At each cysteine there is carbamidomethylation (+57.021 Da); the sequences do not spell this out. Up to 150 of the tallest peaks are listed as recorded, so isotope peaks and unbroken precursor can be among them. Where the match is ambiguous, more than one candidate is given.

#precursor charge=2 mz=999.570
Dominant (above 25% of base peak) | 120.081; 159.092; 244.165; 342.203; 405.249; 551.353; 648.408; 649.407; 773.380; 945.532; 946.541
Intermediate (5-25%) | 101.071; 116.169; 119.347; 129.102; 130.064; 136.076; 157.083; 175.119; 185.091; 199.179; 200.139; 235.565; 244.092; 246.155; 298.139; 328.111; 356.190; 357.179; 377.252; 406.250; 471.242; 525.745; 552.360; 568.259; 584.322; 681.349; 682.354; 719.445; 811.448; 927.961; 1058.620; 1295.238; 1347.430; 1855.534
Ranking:
1) LLDLENIQIPEAPPPIPK selected as M+1: 90%
Calculated monoisotopic mass: 1996.1245 Da | Explained intensity: 69% | Bonds covered: 9 of 17 | Protein: Engulfment and cell motility protein 2 (ELMO2, Q96JJ3) | Position in protein: 691-708 | Precursor neutral mass: 1997.125 Da (M+1 peak) | Residues the ladder does not order: L1-D3, L4-E5, N6-I7, P10-E11, P14-I16, P17-K18
Fragment matches: 101.071 -> imm(Q), 129.102 -> y1-H2O+, 199.179 -> a2+, 244.092 -> EN internal, 244.165 -> y2+, 298.139 -> PEA internal, 342.203 -> b3+, 356.190 -> NIQ internal, 405.249 -> PPPI internal, 406.250 -> PPPI internal 13C, 471.242 -> LDLE internal, 551.353 -> y5+, 552.360 -> y5+ 13C, 584.322 -> b5+, 648.408 -> y6+, 649.407 -> y6+ 13C, 681.349 -> b6-NH3+, 682.354 -> b6-NH3+ 13C, 719.445 -> y7+, 811.448 -> b7+, 945.532 -> y9+, 946.541 -> y9+ 13C, 1058.620 -> y10+

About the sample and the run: The sample material stems from Homo sapiens. Sample details: material: peripheral blood mononuclear cells; treatment: inflammatory stimulation; extract: cytoplasmic protein fraction; method: Q Exactive, shotgun LC-MS/MS. Protease used: trypsin. Precursor fragmentation: HCD.